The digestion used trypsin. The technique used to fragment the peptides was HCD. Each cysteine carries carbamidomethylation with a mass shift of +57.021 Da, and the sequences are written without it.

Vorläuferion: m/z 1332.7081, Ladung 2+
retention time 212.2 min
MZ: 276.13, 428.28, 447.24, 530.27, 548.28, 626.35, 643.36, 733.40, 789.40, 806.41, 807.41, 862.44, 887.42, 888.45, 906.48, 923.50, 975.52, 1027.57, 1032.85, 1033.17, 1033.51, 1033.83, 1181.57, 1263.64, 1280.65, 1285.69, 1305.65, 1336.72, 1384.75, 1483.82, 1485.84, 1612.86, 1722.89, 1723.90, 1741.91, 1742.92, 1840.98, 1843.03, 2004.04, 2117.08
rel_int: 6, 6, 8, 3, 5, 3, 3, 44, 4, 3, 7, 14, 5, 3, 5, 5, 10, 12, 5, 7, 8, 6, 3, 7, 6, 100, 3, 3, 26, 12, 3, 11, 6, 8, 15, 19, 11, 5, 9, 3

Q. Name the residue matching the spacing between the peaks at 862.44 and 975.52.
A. Taking the difference yields 113.08, in agreement with leucine or isoleucine (L/I), residue mass 113.08.

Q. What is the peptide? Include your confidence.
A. [Carbamyl]-FQKTLYVEEVVPNVIEPSFGLGR [confident, 98%]

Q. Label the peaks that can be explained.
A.
* 447.24 = b3
* 530.27 = b4-H2O
* 548.28 = b4
* 643.36 = y12^2
* 733.40 = y7
* 806.41 = b6-H2O
* 807.41 = b6-NH3
* 862.44 = y8
* 906.48 = b7-NH3
* 923.50 = b7
* 975.52 = y9
* 1181.57 = b9
* 1263.64 = b10-NH3
* 1280.65 = b10
* 1285.69 = y12
* 1384.75 = y13
* 1483.82 = y14
* 1612.86 = y15
* 1723.90 = y16-H2O
* 1741.91 = y16
* 1742.92 = y16+i
* 1840.98 = y17
* 2004.04 = y18

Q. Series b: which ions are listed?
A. b3, b4, b7, b9 and b10.